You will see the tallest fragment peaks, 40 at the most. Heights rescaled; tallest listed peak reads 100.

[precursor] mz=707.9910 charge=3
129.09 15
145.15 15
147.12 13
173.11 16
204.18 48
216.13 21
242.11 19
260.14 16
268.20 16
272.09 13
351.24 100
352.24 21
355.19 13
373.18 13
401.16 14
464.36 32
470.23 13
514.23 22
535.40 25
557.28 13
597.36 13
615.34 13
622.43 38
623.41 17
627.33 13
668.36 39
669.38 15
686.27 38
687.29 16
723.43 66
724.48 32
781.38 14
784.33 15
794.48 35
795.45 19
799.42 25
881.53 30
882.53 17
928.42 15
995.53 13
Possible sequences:
  ATLS[Phospho]DSEIETNSATSAIFGK: weak
  ATLSDS[Phospho]EIETNSATSAIFGK: very weak
These differ only in where the modification sits.
From protein: MAP kinase-activating death domain protein (Madd, Q80U28)
Identified fragments (top candidate):
129.09 y1-H2O
145.15 a2
147.12 y1
173.11 b2
204.18 y2
268.20 b3-H2O or y5++
351.24 y3
352.24 y3 13C
355.19 b4-H3PO4
464.36 y4
470.23 b5-H3PO4
535.40 y5
557.28 b6-H3PO4
622.43 y6
623.41 y6 13C
686.27 b7-H3PO4
687.29 b7-H3PO4 13C
723.43 y7
724.48 y7 13C
784.33 b7
794.48 y8
795.45 y8 13C
799.42 b8-H3PO4
881.53 y9
882.53 y9 13C
928.42 b9-H3PO4
995.53 y10

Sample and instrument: Derived from Mus musculus. The spectra were recorded on Orbitrap Fusion Lumos. Expect fragment mass errors of up to 0.5 m/z.